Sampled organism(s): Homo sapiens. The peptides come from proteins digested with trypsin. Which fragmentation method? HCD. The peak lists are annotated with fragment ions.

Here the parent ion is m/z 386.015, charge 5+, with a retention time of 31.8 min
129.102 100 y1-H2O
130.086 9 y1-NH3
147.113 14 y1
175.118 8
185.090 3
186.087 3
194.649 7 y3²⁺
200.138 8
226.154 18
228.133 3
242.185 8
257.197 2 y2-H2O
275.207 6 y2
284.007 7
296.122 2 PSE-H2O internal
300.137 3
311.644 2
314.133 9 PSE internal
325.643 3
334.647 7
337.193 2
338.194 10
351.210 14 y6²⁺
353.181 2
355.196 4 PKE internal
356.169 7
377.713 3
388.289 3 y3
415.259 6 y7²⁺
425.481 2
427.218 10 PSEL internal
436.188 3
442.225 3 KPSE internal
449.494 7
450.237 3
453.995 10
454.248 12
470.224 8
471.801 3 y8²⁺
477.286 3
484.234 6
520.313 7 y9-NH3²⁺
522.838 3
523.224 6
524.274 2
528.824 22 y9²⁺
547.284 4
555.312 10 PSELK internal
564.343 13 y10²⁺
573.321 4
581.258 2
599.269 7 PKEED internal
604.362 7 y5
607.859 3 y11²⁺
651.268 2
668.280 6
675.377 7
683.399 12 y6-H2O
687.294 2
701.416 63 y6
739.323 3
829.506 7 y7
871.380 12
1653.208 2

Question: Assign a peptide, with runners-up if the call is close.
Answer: {"LPKEEDSANLKPSELKK": "almost certain"}